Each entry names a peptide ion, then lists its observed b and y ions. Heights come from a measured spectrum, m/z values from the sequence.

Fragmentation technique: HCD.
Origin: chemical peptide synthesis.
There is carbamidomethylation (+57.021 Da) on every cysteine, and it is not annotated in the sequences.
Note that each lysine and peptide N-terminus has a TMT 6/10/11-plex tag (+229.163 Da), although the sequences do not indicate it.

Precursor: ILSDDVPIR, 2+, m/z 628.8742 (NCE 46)
```text
175.119		79 [y_1]
288.203		4 [y_2]
343.254		44 [b_1]
385.256		38 [y_3]
456.338		19 [b_2]
484.324		100 [y_4]
543.370		7 [b_3]
599.351		20 [y_5]
658.397		26 [b_4]
714.378		1 [y_6]
773.424		91 [b_5]
801.410		4 [y_7]
872.493		8 [b_6]
914.494		6 [y_8]
```

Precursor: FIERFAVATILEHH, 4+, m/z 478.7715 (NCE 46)
```text
147.071		1 [y_2++]
156.077		100 [y_1]
268.135		2 [y_4++]
293.136		14 [y_2]
377.239		12 [b_1]
388.237		40 [b_4++]
422.178		9 [y_3]
461.771		16 [b_5++]
490.323		13 [b_2]
497.290		47 [b_6++]
535.262		14 [y_4]
546.824		34 [b_7++]
582.342		17 [b_8++]
619.365		24 [b_3]
632.866		5 [b_9++]
648.346		3 [y_5]
749.394		2 [y_6]
810.472		2 [b_12++]
922.535		1 [b_5]
993.572		5 [b_6]
1092.640		3 [b_7]
```

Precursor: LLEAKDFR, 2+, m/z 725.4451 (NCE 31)
```text
175.119		8 [y_1]
322.187		100 [y_2]
343.254		11 [b_1]
433.258		2 [y_5++]
437.214		2 [y_3]
456.338		5 [b_2]
554.322		1 [y_7++]
564.855		5 [b_6++]
585.381		8 [b_3]
656.418		2 [b_4]
865.509		8 [y_5]
994.552		5 [y_6]
1013.676		2 [b_5]
1107.636		11 [y_7]
1128.703		77 [b_6]
1275.771		7 [b_7]
```

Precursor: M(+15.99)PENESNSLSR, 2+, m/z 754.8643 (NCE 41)
```text
175.119		47 [y_1]
262.151		11 [y_2]
375.235		9 [y_3]
377.206		24 [b_1]
462.267		12 [y_4]
518.239		2 [y_9++]
566.765		3 [y_10++]
576.310		8 [y_5]
603.301		5 [b_3]
663.342		36 [y_6]
717.344		8 [b_4]
792.385		10 [y_7]
846.386		7 [b_5]
906.428		35 [y_8]
933.419		2 [b_6]
1035.470		11 [y_9]
1047.461		1 [b_7]
1132.523		100 [y_10]
1134.494		3 [b_8]
```

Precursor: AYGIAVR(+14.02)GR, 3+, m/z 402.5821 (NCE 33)
```text
175.119		14 [y_1]
232.140		18 [y_2]
251.166		2 [y_4++]
286.685		5 [y_5++]
301.207		13 [b_1]
343.227		3 [y_6++]
371.738		10 [y_7++]
402.257		10 [y_3]
453.269		30 [y_8++]
464.271		15 [b_2]
487.803		5 [b_7++]
501.326		3 [y_4]
516.314		19 [b_8++]
521.292		100 [b_3]
572.363		7 [y_5]
634.376		32 [b_4]
705.413		21 [b_5]
742.468		4 [y_7]
804.482		3 [b_6]
905.532		1 [y_8]
```

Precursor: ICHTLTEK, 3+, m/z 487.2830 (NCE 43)
```text
320.676		32 [b_3++]
343.254		58 [b_1]
371.199		25 [b_4++]
376.276		52 [y_1]
503.285		100 [b_2]
505.318		32 [y_2]
606.366		50 [y_3]
640.344		14 [b_3]
719.450		13 [y_4]
741.392		2 [b_4]
820.498		3 [y_5]
```

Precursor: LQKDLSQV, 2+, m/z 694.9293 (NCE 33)
```text
246.145		2 [y_2]
333.177		1 [y_3]
343.254		14 [b_1]
471.313		7 [b_2]
472.302		100 [b_4++]
528.845		27 [b_5++]
572.361		34 [b_6++]
636.390		58 [b_7++]
828.571		1 [b_3]
918.546		4 [y_6]
943.598		2 [b_4]
1046.604		8 [y_7]
1056.682		2 [b_5]
1143.714		2 [b_6]
```

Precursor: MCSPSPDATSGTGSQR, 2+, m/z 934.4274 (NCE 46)
```text
175.119		91 [y_1]
303.178		15 [y_2]
361.211		100 [b_1]
390.210		6 [y_3]
447.231		16 [y_4]
521.241		84 [b_2]
548.279		6 [y_5]
605.300		14 [y_6]
608.273		60 [b_3]
692.332		15 [y_7]
792.358		44 [b_5]
793.380		16 [y_8]
864.417		77 [y_9]
979.444		6 [y_10]
1004.438		25 [b_7]
1076.497		13 [y_11]
1260.582		9 [y_13]
```

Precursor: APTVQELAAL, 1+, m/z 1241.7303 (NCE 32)
```text
301.207		65 [b_1]
398.260		6 [b_2]
499.308		30 [b_3]
598.376		50 [b_4]
644.361		1 [y_6]
726.435		51 [b_5]
855.477		100 [b_6]
941.530		8 [y_9]
968.561		73 [b_7]
1039.599		75 [b_8]
1110.636		38 [b_9]
```

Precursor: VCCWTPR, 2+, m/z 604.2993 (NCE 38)
```text
175.119		73 [y_1]
272.172		100 [y_2]
329.239		80 [b_1]
373.219		18 [y_3]
489.269		45 [b_2]
559.299		25 [y_4]
649.300		73 [b_3]
719.329		12 [y_5]
835.379		41 [b_4]
879.360		43 [y_6]
936.427		33 [b_5]
```

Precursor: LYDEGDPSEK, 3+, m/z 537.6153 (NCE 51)
```text
345.205		3 [y_4++]
376.276		68 [y_1]
505.318		45 [y_2]
506.318		61 [b_2]
592.350		100 [y_3]
621.345		55 [b_3]
689.403		30 [y_4]
750.387		3 [b_4]
807.409		2 [b_5]
922.436		3 [b_6]
```

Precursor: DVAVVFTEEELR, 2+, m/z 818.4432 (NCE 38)
```text
175.119		57 [y_1]
288.203		72 [y_2]
345.197		100 [b_1]
417.246		21 [y_3]
444.266		43 [b_2]
515.303		70 [b_3]
546.288		21 [y_4]
614.371		69 [b_4]
675.331		3 [y_5]
713.440		49 [b_5]
776.378		8 [y_6]
860.508		15 [b_6]
923.447		14 [y_7]
961.556		5 [b_7]
1022.515		16 [y_8]
1090.598		4 [b_8]
1121.584		11 [y_9]
1192.621		18 [y_10]
1219.641		5 [b_9]
1291.689		17 [y_11]
1348.683		5 [b_10]
1461.767		2 [b_11]
```

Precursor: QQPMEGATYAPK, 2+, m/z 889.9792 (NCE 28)
```text
358.229		34 [b_1]
376.276		8 [y_1]
473.328		100 [y_2]
486.287		71 [b_2]
544.366		19 [y_3]
647.339		3 [y_10++]
707.429		10 [y_4]
711.368		2 [y_11++]
714.381		6 [b_4]
808.477		11 [y_5]
843.423		18 [b_5]
879.514		5 [y_6]
900.445		5 [b_6]
936.535		14 [y_7]
971.482		8 [b_7]
1065.578		3 [y_8]
1072.529		6 [b_8]
1196.618		2 [y_9]
1235.593		13 [b_9]
1293.671		27 [y_10]
1306.630		22 [b_10]
1421.730		4 [y_11]
```

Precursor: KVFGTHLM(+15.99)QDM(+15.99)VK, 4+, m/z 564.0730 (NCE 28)
```text
369.207		4 [y_4++]
376.276		62 [y_1]
376.903		19 [b_6+++]
414.597		19 [b_7+++]
433.236		8 [y_5++]
463.609		69 [b_8+++]
475.344		38 [y_2]
496.321		8 [b_5++]
506.295		35 [b_9+++]
506.754		19 [y_6++]
544.638		100 [b_10+++]
563.296		15 [y_7++]
593.649		35 [b_11+++]
621.392		42 [b_7++]
622.380		27 [y_3]
626.672		12 [b_12+++]
694.910		19 [b_8++]
737.406		19 [y_4]
758.939		4 [b_9++]
816.453		4 [b_10++]
865.465		12 [y_5]
```